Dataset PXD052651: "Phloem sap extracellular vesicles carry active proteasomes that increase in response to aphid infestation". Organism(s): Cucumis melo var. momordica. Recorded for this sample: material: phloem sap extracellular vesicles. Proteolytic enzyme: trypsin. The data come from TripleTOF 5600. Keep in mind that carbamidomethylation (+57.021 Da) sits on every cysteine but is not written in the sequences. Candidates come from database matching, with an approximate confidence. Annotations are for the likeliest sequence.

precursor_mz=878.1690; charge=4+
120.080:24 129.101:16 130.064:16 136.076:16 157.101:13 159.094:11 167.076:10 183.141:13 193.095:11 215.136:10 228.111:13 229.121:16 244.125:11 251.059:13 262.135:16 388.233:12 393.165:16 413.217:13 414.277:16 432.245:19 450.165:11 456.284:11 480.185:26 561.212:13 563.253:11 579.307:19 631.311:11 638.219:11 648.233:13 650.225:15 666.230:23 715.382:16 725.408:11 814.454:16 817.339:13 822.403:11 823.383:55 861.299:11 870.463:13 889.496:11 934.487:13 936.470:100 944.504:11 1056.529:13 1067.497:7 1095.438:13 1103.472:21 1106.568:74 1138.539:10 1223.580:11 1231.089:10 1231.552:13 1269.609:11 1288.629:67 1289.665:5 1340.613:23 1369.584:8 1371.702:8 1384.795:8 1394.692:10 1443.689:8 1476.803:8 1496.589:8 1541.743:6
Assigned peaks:
m/z 262.135: y2 +DK
m/z 432.245: y4 +GI
m/z 579.307: y5 +F
m/z 823.383: y7 +DE
m/z 936.470: y8 +L
m/z 1106.568: y10 +GL
m/z 666.230: b7
m/z 1103.472: b22²⁺
m/z 129.101: y1-H2O
m/z 244.125: y2-H2O
m/z 648.233: b7-H2O
m/z 193.095: a2
m/z 120.080: imm F
m/z 136.076: imm Y
Best candidate: GYGDSDAPPSSDSYTALHIVGDVVGLLDEFGIDK
Confidence: about even
Measured neutral mass: 3508.647 Da